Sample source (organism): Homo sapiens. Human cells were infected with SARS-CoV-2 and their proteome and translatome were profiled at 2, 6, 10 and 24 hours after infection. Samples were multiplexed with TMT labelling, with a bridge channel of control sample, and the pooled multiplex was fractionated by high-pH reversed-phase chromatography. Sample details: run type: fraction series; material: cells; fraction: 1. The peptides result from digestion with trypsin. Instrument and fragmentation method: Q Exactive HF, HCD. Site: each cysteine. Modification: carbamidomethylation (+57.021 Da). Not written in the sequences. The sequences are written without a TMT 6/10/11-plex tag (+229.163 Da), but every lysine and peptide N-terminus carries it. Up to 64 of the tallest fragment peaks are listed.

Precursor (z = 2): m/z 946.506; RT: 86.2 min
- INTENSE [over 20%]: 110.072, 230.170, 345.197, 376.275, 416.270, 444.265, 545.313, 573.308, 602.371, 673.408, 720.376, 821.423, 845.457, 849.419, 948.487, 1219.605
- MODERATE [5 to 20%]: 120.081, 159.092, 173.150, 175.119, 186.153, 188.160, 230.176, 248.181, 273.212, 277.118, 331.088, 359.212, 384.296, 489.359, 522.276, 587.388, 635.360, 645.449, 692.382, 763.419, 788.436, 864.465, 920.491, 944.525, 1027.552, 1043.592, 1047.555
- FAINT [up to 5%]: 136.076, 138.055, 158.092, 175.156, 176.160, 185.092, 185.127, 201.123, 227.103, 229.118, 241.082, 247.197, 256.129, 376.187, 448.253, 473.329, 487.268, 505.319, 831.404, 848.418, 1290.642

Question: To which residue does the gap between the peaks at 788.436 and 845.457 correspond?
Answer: The gap is 57.021, which matches glycine (G), residue mass 57.021.

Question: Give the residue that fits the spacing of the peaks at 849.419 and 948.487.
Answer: A gap of 99.068 fits valine (V), residue mass 99.068.

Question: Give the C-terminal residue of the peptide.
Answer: Lysine, K.

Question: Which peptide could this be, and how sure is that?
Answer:
- DVEFEVVGDAPEK, probability 99%

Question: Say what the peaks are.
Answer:
| m/z | ion |
|---|---|
| 376.275 | y_1 |
| 505.319 | y_2 |
| 602.371 | y_3 |
| 673.408 | y_4 |
| 788.436 | y_5 |
| 845.457 | y_6 |
| 944.525 | y_7 |
| 1043.592 | y_8 |
| 345.197 | b_1 |
| 444.265 | b_2 |
| 573.308 | b_3 |
| 720.376 | b_4 |
| 849.419 | b_5 |
| 948.487 | b_6 |
| 1047.555 | b_7 |
| 1219.605 | b_9 |
| 1290.642 | b_10 |
| 831.404 | b_5-H2O |
| 416.270 | a_2 |
| 545.313 | a_3 |
| 692.382 | a_4 |
| 821.423 | a_5 |
| 920.491 | a_6 |
| 201.123 | int. VE-CO |
| 227.103 | int. PE |
| 229.118 | int. VE |
| 277.118 | int. EF |
| 376.187 | int. VEF |
| 120.081 | Imm-F |
| 230.170 | tag ion |

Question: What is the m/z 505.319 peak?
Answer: The m/z 505.319 peak is y_2, meaning the last 2 residues (EK), charge 1+.

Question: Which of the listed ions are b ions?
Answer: b1, b2, b3, b4, b5, b6, b7, b9 and b10.